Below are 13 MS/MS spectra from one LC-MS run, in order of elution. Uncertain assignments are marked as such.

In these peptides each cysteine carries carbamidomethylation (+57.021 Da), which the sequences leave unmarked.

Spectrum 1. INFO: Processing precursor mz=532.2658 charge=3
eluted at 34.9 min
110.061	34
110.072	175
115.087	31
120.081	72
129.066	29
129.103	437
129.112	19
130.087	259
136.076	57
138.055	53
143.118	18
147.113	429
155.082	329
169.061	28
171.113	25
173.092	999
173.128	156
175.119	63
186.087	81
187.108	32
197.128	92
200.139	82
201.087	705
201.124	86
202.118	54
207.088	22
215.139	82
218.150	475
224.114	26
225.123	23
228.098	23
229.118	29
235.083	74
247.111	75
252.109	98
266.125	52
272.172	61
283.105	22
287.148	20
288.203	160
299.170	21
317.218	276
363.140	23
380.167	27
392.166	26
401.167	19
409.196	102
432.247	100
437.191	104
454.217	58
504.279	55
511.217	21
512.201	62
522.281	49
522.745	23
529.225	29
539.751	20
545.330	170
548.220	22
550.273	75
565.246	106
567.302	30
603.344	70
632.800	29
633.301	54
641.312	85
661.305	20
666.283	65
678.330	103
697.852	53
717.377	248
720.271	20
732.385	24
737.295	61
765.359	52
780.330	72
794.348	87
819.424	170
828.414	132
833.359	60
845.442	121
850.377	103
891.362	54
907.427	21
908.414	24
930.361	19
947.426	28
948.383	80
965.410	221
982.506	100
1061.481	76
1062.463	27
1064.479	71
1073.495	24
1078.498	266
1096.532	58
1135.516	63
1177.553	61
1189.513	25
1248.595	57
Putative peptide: AEIGQNHQGDLDVAK
Probability correct: 0.99
Cleavages seen: 11 of 14
Observed mass: 1593.776 Da
What each peak is: 110.072 is imm H, 129.103 is y1-H2O, 130.087 is y1-NH3, 143.118 is int. IG-CO, 147.113 is y1, 171.113 is int. IG, 173.092 is a2, 186.087 is int. GQ, 200.139 is y2-H2O, 201.087 is b2, 201.124 is y2-NH3, 218.150 is y2, 224.114 is int. NH-CO, 229.118 is int. DL, 252.109 is int. NH, 266.125 is int. HQ, 299.170 is int. IGQ, 317.218 is y3, 380.167 is int. QNH, 401.167 is int. GDLD, 432.247 is y4, 437.191 is int. GQNH, 545.330 is y5, 632.800 is y12-NH3++, 641.312 is y12++, 697.852 is y13++, 717.377 is y7, 828.414 is y8-NH3, 845.442 is y8, 982.506 is y9, 1096.532 is y10

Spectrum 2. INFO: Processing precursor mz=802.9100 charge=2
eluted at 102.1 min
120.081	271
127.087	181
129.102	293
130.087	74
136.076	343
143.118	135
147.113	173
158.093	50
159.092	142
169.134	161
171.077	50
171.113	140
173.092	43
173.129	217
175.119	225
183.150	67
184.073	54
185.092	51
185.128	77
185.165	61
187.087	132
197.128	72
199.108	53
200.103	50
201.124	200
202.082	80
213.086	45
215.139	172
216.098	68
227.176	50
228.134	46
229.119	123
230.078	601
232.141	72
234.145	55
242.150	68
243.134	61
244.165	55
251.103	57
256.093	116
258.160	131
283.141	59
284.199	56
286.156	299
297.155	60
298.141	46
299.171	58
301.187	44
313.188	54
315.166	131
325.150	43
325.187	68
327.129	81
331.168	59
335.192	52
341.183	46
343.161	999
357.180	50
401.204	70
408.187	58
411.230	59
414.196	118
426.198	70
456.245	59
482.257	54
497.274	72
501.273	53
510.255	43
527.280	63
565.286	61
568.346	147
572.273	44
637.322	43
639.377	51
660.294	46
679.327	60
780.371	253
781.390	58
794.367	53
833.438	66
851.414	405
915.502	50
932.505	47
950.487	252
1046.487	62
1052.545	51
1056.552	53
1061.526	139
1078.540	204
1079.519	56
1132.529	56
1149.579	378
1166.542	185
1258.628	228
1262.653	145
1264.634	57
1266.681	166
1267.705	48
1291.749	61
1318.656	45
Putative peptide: NDILAQVATNTETSK
Probability correct: 0.99
Cleavages seen: 12 of 14
Observed mass: 1603.805 Da
What each peak is: 129.102 is y1-H2O, 130.087 is y1-NH3, 147.113 is y1, 202.082 is a2, 230.078 is b2, 234.145 is y2, 299.171 is int. AQV, 313.188 is int. LAQ, 315.166 is a3, 325.150 is b3-H2O, 335.192 is y3, 343.161 is b3, 456.245 is b4, 510.255 is b5-NH3, 527.280 is b5, 565.286 is y5, 679.327 is y6, 780.371 is y7, 851.414 is y8, 950.487 is y9, 1078.540 is y10, 1149.579 is y11, 1262.653 is y12

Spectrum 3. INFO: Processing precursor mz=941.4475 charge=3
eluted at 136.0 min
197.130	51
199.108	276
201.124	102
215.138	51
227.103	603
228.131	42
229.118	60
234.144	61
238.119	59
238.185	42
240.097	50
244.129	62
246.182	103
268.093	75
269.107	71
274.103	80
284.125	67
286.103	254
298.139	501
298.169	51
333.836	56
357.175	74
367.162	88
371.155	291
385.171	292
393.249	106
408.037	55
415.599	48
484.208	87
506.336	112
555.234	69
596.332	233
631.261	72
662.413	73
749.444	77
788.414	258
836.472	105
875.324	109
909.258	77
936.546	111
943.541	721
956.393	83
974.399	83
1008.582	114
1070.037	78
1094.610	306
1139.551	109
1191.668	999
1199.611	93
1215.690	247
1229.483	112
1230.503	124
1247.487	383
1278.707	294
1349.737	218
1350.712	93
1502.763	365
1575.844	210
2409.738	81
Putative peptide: EDKEEEDVSGEPEASPSADTTILFVK
Probability correct: 0.90
Cleavages seen: 12 of 25
Observed mass: 2821.321 Da
What each peak is: 197.130 is y3++, 199.108 is int. EP-CO, 215.138 is int. TI, 227.103 is int. EP, 244.129 is int. DK, 246.182 is y2, 274.103 is int. SGE, 284.125 is int. GEP, 298.139 is int. PEA, 371.155 is int. SGEP, 385.171 is int. PEAS, 393.249 is y3, 484.208 is b4-H2O, 506.336 is y4, 596.332 is y11++, 631.261 is b5, 788.414 is y15++, 875.324 is b7, 936.546 is y8, 956.393 is b8-H2O, 974.399 is b8, 1094.610 is y10, 1191.668 is y11, 1229.483 is b11-H2O, 1247.487 is b11, 1278.707 is y12, 1349.737 is y13, 1575.844 is y15

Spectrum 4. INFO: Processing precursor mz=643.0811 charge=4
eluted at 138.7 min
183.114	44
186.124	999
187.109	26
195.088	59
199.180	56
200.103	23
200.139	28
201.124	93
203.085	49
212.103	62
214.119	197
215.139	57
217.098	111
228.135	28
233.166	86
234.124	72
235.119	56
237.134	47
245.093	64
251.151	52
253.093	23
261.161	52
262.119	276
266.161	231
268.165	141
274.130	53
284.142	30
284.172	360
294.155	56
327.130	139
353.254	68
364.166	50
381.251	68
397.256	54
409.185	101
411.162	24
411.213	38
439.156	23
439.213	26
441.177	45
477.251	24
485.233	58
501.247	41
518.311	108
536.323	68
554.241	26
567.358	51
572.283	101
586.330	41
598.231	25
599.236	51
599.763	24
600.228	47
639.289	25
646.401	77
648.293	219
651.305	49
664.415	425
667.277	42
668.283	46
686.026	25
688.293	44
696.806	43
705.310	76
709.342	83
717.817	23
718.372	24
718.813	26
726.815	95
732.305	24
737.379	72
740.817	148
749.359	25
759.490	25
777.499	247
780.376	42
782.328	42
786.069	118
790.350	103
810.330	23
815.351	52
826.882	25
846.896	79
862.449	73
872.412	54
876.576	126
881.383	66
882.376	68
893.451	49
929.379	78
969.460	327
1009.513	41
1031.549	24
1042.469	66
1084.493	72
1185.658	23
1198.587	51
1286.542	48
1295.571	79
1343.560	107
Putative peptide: NVFGPHDNFNIEDGHVLPGLIHK
Probability correct: 0.90
Cleavages seen: 9 of 22
Observed mass: 2568.295 Da
What each peak is: 186.124 is a2, 214.119 is b2, 266.161 is y2-H2O, 268.165 is int. LPG, 284.172 is y2, 294.155 is int. GHV, 381.251 is int. LPGL, 397.256 is y3, 409.185 is int. DGHV, 439.156 is int. EDGH, 518.311 is int. PGLIH, 567.358 is y5, 664.415 is y6, 777.499 is y7, 786.069 is y21+++, 876.576 is y8, 881.383 is b8, 1185.658 is y11

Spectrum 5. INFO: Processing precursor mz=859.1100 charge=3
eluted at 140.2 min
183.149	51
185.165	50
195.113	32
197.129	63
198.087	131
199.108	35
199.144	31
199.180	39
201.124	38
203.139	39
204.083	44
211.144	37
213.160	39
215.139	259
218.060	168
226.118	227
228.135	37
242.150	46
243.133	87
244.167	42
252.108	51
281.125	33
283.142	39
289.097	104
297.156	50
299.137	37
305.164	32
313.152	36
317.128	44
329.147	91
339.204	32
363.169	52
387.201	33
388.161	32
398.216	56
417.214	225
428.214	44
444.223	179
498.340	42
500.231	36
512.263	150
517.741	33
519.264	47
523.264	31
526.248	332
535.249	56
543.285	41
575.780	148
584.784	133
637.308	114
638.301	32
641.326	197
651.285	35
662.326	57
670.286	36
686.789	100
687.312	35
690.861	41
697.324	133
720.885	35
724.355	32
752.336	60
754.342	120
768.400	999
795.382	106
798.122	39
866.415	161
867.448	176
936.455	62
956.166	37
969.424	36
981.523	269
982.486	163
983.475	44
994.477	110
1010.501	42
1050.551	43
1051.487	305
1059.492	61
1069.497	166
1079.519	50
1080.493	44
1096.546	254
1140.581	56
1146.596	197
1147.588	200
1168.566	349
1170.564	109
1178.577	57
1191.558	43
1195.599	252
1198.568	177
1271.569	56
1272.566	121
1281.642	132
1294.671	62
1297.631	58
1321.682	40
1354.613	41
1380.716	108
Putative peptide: RPQEADGIDSVIVVDNVPQVGPDR
Probability correct: 0.98
Cleavages seen: 13 of 23
Observed mass: 2574.308 Da
What each peak is: 185.165 is int. VI-CO, 197.129 is int. VP, 199.144 is int. VV, 213.160 is int. VI, 226.118 is int. PQ, 228.135 is int. QV, 283.142 is b5-NH3++, 329.147 is int. QEA, 387.201 is y3, 428.214 is int. VVDN, 444.223 is y4, 526.248 is b10-H2O++, 535.249 is b10++, 543.285 is y5, 575.780 is b11-H2O++, 584.784 is b11++, 641.326 is b12++, 690.861 is b13++, 697.324 is b6, 754.342 is b7, 768.400 is y7, 867.448 is b8, 981.523 is y9, 1051.487 is b10-H2O, 1069.497 is b10, 1079.519 is y10-NH3, 1096.546 is y10, 1168.566 is b11, 1178.577 is y11-NH3, 1195.599 is y11, 1281.642 is b12, 1294.671 is y12, 1380.716 is b13

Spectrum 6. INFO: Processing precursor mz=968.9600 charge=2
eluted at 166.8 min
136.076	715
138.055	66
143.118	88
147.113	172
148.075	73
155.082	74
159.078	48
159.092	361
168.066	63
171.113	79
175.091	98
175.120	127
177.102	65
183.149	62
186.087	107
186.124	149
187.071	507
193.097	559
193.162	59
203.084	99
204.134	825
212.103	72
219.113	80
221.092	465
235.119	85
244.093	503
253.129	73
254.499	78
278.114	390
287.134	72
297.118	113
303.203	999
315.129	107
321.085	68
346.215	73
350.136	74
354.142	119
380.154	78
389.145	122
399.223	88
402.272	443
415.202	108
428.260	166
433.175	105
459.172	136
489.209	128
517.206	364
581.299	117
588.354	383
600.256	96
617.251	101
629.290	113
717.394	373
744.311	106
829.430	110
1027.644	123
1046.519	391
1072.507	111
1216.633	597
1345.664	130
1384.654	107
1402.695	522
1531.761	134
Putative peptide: GYGEGAGEGIDDVEWVVGK
Probability correct: 0.90
Cleavages seen: 12 of 18
Observed mass: 1935.905 Da
What each peak is: 136.076 is imm Y, 143.118 is int. GI-CO, 147.113 is y1, 159.078 is int. GE-CO, 159.092 is imm W, 171.113 is int. GI, 186.087 is int. GAG, 186.124 is y2-H2O, 187.071 is int. GE, 193.097 is a2, 203.084 is b2-H2O, 204.134 is y2, 221.092 is b2, 244.093 is int. GEG, 278.114 is b3, 303.203 is y3, 315.129 is int. GEGA, 350.136 is int. YGE, 389.145 is b4-H2O, 402.272 is y4, 459.172 is int. DDVE, 517.206 is b6-H2O, 588.354 is y5, 717.394 is y6, 1046.519 is y9, 1216.633 is y11, 1345.664 is y12, 1402.695 is y13

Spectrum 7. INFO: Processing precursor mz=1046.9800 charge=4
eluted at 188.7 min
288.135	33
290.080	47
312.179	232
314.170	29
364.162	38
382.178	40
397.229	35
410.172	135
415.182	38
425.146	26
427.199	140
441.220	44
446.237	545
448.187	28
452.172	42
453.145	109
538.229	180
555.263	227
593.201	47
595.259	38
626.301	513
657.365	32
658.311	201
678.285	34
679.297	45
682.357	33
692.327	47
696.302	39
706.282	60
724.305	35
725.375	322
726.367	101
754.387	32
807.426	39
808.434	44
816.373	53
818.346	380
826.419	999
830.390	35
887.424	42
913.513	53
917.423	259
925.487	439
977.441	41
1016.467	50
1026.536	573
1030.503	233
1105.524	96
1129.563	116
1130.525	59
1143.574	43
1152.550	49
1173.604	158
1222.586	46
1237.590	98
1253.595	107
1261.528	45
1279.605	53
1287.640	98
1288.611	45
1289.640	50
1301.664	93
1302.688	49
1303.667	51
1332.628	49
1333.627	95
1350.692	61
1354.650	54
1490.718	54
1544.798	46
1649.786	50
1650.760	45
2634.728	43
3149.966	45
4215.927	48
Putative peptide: GHRFDFQGTCEYLLSAPCHGPPLGAENFTVTVANEHR
Probability correct: 0.90
Cleavages seen: 10 of 36
Observed mass: 4183.891 Da
What each peak is: 290.080 is int. CE, 312.179 is y2, 410.172 is int. FDF, 441.220 is y3, 448.187 is int. DFQG, 452.172 is int. PCHG, 453.145 is int. CEY, 538.229 is int. FDFQ, 555.263 is y4, 626.301 is y5, 725.375 is y6, 826.419 is y7, 925.487 is y8, 1026.536 is y9, 1173.604 is y10, 1222.586 is y23-NH3++, 1287.640 is y11

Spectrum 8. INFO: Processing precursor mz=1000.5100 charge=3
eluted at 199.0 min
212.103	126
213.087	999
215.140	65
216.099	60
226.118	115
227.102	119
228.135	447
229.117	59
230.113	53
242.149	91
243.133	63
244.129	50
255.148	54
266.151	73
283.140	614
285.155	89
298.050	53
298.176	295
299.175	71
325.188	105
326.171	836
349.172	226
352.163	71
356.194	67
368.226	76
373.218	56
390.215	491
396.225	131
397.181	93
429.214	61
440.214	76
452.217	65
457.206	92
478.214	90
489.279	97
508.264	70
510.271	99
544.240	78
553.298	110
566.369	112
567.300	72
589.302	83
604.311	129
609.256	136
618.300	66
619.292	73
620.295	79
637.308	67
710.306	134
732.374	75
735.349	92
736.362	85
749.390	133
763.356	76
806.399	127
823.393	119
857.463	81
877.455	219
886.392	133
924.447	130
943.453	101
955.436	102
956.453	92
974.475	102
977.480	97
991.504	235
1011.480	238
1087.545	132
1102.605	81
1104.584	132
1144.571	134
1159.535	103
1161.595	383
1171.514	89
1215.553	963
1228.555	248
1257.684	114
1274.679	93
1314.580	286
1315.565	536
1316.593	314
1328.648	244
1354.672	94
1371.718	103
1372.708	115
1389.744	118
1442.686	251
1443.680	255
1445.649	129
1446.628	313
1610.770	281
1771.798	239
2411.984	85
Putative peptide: QEHLQLQNLGINPANIGFSTLTMESDK via the M+1 peak
Probability correct: 0.90
Cleavages seen: 17 of 26
Observed mass: 2998.508 Da (M+1 peak)
What each peak is: 230.113 is a2, 244.129 is y2-H2O, 283.140 is int. NPA, 285.155 is int. NLG, 325.188 is int. INP, 349.172 is y3, 356.194 is int. LQN, 396.225 is int. INPA, 397.181 is int. NPAN, 478.214 is y4, 609.256 is y5, 618.300 is b5-H2O, 619.292 is b5-NH3, 620.295 is b5-NH3 13C, 710.306 is y6, 732.374 is b6-NH3, 749.390 is b6, 823.393 is y7, 877.455 is b7, 924.447 is y8, 974.475 is b8-NH3, 991.504 is b8, 1011.480 is y9, 1087.545 is b9-NH3, 1104.584 is b9, 1144.571 is b10-NH3, 1161.595 is b10, 1215.553 is y11, 1274.679 is b11, 1328.648 is y12, 1371.718 is b12-NH3, 1442.686 is y13, 1443.680 is y13 13C, 1610.770 is y15

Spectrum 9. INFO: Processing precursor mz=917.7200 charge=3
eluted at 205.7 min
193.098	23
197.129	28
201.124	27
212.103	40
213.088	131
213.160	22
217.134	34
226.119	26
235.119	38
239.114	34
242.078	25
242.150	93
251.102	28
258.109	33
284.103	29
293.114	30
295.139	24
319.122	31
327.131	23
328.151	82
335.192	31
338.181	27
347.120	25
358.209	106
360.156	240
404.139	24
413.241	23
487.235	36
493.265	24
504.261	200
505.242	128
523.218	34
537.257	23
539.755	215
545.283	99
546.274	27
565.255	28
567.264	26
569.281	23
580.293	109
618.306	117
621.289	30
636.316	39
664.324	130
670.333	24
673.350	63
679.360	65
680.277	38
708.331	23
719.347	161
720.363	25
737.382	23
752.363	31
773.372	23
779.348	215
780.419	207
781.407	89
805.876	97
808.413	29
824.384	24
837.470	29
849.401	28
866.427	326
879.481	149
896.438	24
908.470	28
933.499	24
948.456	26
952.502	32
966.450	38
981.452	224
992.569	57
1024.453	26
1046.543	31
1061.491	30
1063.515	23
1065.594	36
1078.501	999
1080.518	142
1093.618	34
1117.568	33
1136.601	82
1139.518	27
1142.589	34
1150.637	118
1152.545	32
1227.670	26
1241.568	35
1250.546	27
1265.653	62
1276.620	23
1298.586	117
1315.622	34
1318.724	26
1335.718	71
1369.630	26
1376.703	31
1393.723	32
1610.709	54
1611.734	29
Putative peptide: GSDYEGWCWPGSAGYPDFTNPTMR
Probability correct: 0.90
Cleavages seen: 10 of 23
Observed mass: 2750.138 Da
What each peak is: 242.078 is b3-H2O, 360.156 is int. PDF, 404.139 is int. GWC, 487.235 is y4-NH3, 504.261 is y4, 523.218 is int. YPDF, 539.755 is y9++, 618.306 is y5, 621.289 is y10++, 719.347 is y6, 805.876 is y15++, 849.401 is y7-NH3, 866.427 is y7, 981.452 is y8, 1061.491 is y9-NH3, 1078.501 is y9, 1241.568 is y10, 1298.586 is y11, 1369.630 is y12

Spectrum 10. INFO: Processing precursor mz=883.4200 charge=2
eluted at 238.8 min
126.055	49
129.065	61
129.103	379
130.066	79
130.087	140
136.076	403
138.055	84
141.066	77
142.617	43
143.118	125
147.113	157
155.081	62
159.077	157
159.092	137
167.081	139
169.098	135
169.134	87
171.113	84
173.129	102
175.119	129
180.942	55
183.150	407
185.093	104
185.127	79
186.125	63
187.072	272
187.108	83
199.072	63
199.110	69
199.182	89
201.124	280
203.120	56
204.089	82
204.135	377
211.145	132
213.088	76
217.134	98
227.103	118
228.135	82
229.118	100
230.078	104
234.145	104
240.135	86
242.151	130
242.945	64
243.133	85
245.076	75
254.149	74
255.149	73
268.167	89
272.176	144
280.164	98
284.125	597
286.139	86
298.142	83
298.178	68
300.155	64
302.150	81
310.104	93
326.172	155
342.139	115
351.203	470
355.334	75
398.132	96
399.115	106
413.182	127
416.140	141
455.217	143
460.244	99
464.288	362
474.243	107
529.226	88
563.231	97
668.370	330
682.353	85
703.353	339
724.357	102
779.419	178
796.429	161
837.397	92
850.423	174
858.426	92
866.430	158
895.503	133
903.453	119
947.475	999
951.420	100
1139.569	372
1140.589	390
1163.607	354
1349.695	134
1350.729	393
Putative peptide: GENDPIDEVQGFLFGK via the M+1 peak
Probability correct: 0.70
Other possibilities: GEN[Deamidated]DPIDEVQGFLFGK [0.15]
The 1 Da shift has two readings: isotope or deamidation.
Observed mass: 1764.825 Da (M+1 peak)
What each peak is for the leading candidate: 129.103 is y1-H2O, 130.087 is y1-NH3, 147.113 is y1, 159.077 is a2, 186.125 is y2-H2O, 187.072 is b2, 187.108 is y2-NH3, 204.135 is y2, 326.172 is int. DPI, 351.203 is y3, 398.132 is b4-H2O, 399.115 is b4-NH3, 416.140 is b4, 455.217 is int. PIDE, 464.288 is y4, 668.370 is y6, 724.357 is y13-NH3++, 779.419 is y7-NH3, 796.429 is y7, 895.503 is y8, 951.420 is b9-H2O, 1139.569 is y10, 1349.695 is y12

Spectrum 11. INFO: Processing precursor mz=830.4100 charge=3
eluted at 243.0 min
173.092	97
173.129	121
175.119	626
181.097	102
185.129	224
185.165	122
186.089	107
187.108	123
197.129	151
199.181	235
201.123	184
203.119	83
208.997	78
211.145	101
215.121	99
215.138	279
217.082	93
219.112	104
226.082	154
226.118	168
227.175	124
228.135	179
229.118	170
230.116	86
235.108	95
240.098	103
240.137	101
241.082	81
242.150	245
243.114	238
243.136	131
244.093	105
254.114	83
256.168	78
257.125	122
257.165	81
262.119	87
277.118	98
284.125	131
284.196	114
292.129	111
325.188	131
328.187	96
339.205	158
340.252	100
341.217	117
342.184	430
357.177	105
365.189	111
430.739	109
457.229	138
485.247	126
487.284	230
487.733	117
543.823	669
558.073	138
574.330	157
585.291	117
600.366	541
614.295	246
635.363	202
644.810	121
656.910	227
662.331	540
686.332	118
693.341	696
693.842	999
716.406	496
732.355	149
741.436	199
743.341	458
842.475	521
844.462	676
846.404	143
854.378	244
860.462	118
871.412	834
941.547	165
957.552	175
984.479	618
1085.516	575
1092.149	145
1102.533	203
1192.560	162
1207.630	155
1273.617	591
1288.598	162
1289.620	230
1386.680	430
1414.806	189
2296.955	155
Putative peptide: VDLEQFNQQLSTTIQEEFYR via the M+1 peak
Probability correct: 0.90
Cleavages seen: 13 of 19
Observed mass: 2488.208 Da (M+1 peak)
What each peak is: 175.119 is y1, 187.108 is a2, 328.187 is b3, 457.229 is b4, 485.247 is y3, 585.291 is b5, 614.295 is y4, 693.842 is y11++, 732.355 is b6, 743.341 is y5, 846.404 is b7, 854.378 is y6-NH3, 984.479 is y7, 1085.516 is y8, 1102.533 is b9, 1273.617 is y10, 1386.680 is y11

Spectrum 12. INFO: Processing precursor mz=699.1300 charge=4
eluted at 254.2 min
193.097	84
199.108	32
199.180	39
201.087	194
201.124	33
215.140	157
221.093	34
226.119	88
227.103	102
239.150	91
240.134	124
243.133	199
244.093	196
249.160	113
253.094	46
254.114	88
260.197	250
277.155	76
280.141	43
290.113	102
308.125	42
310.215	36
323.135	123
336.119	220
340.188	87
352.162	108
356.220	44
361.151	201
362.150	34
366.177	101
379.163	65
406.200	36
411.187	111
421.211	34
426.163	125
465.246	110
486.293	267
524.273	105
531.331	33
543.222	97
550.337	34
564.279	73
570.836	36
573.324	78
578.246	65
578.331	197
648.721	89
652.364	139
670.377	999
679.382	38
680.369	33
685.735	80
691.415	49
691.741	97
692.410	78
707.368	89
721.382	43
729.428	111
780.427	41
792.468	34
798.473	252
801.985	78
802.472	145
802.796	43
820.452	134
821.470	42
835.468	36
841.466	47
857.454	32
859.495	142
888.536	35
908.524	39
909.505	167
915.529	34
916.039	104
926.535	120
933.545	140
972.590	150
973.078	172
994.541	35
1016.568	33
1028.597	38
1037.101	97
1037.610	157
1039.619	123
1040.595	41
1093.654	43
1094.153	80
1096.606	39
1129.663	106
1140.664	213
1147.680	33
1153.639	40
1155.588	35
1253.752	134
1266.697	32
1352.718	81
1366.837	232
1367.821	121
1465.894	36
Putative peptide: [Acetyl]-CANGYLELLDHVLLTLQKPSPELK
Probability correct: 0.99
Cleavages seen: 18 of 23
Observed mass: 2792.491 Da
What each peak is: 193.097 is int. GY-CO, 199.108 is int. PE-CO, 215.140 is int. LT, 221.093 is int. GY, 227.103 is int. PE, 243.133 is int. LE, 249.160 is int. YL-CO, 253.094 is int. DH, 260.197 is y2, 277.155 is int. YL, 340.188 is int. PEL, 352.162 is int. DHV, 356.220 is int. LEL, 366.177 is int. LDH, 406.200 is int. YLE, 411.187 is int. PSPE, 465.246 is int. LDHV, 486.293 is y4, 524.273 is int. PSPEL, 570.836 is y10++, 573.324 is y5, 648.721 is y17+++, 652.364 is y6-H2O, 670.377 is y6, 691.741 is y18+++, 729.428 is y19+++, 798.473 is y7, 801.985 is y14++, 802.796 is y21+++, 859.495 is y15++, 908.524 is y8-H2O, 909.505 is y8-NH3, 916.039 is y16++, 926.535 is y8, 972.590 is y17++, 1028.597 is y18-NH3++, 1037.101 is y18++, 1037.610 is y18++ 13C, 1039.619 is y9, 1093.654 is y19++, 1094.153 is y19++ 13C, 1140.664 is y10, 1253.752 is y11, 1366.837 is y12, 1465.894 is y13

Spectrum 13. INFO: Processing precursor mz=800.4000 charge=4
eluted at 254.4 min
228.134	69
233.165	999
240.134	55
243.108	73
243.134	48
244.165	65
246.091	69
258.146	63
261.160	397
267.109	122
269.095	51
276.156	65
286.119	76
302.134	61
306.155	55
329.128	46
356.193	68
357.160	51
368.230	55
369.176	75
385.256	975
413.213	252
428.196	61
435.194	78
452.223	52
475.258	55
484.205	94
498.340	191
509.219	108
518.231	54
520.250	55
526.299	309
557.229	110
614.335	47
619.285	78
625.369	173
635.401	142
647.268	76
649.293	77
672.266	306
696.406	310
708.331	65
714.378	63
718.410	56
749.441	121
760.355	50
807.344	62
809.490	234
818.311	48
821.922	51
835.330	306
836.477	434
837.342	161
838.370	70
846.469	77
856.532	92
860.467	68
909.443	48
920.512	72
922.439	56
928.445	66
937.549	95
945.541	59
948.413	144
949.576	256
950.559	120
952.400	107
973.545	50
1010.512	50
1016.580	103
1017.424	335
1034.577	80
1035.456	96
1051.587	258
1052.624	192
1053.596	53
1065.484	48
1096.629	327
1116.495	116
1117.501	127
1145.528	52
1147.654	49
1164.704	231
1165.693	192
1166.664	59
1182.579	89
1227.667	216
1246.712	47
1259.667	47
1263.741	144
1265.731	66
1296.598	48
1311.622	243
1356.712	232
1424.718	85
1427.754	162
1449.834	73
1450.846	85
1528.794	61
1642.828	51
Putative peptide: FIVDPAHETTAELMNTAEMFLSNHIPLR via the M+1 peak
Probability correct: 0.90
Cleavages seen: 17 of 27
Observed mass: 3197.571 Da (M+1 peak)
What each peak is: 233.165 is a2, 243.134 is int. EL, 246.091 is int. MN, 261.160 is b2, 267.109 is int. HE, 302.134 is int. TAE, 306.155 is int. PAH, 368.230 is y3-NH3, 385.256 is y3, 452.223 is int. LSNH, 475.258 is b4, 498.340 is y4, 614.335 is y10++, 635.401 is y5, 714.378 is y12++, 749.441 is y6, 821.922 is y14++, 836.477 is y7, 909.443 is b8, 1096.629 is y9, 1116.495 is b20-NH3++, 1182.579 is b11, 1227.667 is y10, 1311.622 is b12, 1356.712 is y11, 1424.718 is b13, 1427.754 is y12, 1528.794 is y13, 1642.828 is y14

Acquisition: Taxon: Homo sapiens. Conditions of this sample: material: colon mucosa biopsy (sigmoid); clinical group: ulcerative colitis (non-inflamed tissue); method: nanoLC C18, Q Exactive Plus, positive DDA, label-free. Ions fragmented via HCD.